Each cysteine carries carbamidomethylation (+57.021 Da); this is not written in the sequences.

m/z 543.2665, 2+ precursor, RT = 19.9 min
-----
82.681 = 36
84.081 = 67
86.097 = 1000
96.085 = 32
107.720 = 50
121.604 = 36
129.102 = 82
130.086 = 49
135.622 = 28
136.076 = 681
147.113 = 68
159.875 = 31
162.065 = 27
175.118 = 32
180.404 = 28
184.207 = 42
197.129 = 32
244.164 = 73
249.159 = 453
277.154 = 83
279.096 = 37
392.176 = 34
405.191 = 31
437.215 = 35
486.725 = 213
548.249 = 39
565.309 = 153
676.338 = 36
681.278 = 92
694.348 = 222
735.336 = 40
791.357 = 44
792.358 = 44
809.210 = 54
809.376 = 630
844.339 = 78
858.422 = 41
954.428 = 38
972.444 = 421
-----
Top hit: IYDEFRDK, confident
Bonds covered: 5 of 7; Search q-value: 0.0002; Measured neutral mass: 1084.518 Da
Peak assignments:
84.081 immonium K-NH3
86.097 immonium L/I
129.102 y1-H2O
130.086 y1-NH3
136.076 immonium Y
147.113 y1
249.159 a2
277.154 b2
279.096 internal YD
392.176 b3
405.191 y6++
486.725 y7++
565.309 y4
676.338 y5-H2O
694.348 y5
791.357 y6-H2O
792.358 y6-NH3
809.376 y6
954.428 y7-H2O
972.444 y7

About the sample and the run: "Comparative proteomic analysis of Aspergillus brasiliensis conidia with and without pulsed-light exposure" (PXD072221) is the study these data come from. The sample material stems from Aspergillus brasiliensis CBS 101740. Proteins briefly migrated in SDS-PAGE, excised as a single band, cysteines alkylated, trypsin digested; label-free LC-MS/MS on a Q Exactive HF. Proteolytic enzyme: trypsin. The spectra were recorded on Q Exactive HF.